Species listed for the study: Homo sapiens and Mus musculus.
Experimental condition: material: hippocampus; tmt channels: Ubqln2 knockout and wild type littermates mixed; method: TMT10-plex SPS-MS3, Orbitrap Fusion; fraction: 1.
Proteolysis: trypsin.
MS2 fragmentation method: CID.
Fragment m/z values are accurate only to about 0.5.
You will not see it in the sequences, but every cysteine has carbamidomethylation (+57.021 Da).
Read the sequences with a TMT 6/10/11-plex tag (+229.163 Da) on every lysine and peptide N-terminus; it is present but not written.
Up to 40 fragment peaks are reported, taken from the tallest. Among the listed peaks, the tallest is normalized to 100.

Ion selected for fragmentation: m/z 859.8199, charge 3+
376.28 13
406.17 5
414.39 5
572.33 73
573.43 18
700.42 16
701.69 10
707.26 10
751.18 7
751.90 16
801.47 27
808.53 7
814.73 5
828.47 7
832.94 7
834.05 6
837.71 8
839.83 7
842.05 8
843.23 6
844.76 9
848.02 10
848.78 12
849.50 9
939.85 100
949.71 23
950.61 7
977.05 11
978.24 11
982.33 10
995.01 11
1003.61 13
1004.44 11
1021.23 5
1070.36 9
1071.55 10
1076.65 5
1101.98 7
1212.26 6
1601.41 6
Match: AIIQSGSALSSWAVNYQPVK (prob. 90%)
Calculated mass: 2576.4368 Da
Intensity explained: 57%
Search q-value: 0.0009
Neutral mass: 2576.438 Da
Fragment annotation:
mz,ion
939.85,b16 2+
572.33,y3
573.43,y3 isotope
700.42,y4
751.90,b13 2+
376.28,y1
1003.61,b17 2+
848.78,b15-H2O 2+
995.01,b17-H2O 2+ or b17-NH3 2+
707.26,b12-H2O 2+ or b12-NH3 2+
1070.36,b9
1101.98,b19 2+
1076.65,y7
414.39,b2